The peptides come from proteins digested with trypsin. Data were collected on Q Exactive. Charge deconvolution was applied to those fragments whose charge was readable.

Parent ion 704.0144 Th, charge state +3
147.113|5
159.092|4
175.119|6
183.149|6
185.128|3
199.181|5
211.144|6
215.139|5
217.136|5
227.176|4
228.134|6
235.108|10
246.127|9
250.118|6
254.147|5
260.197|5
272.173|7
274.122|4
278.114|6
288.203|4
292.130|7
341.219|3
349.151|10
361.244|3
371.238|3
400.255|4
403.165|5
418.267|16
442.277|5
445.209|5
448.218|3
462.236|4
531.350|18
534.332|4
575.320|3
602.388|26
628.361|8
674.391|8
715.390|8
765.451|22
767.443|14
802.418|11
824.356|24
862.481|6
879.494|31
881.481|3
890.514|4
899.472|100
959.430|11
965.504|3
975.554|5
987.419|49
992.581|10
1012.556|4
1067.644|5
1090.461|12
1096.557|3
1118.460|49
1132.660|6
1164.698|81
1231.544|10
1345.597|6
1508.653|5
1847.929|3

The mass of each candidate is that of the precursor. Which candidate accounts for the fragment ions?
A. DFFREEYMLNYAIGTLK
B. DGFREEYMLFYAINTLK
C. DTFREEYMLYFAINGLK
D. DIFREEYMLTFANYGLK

Answer: A
Looking at matched b and y ions, we get 16 for A, 3 for B, 2 for C and 2 for D.

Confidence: near certain, 99%
Matched peaks: 987.419 [b7], 1118.460 [b8], 879.494 [y8], 602.388 [y6], 824.356 [b6], 765.451 [y7], 531.350 [y5], 418.267 [y4], 1090.461 [a8], 959.430 [a7], 235.108 [a2], 1231.544 [b9], 349.151 [int. NYA], 992.581 [y9], 1345.597 [b10], 278.114 [int. NY], 228.134 [int. LN], 250.118 [int. NY-CO], 215.139 [int. TL], 147.113 [y1], 260.197 [y2], 1508.653 [b11], 975.554 [y9-NH3], 462.236 [int. LNYA], 400.255 [y4-H2O], 1847.929 [y15], 185.128 [int. AI], 361.244 [y3]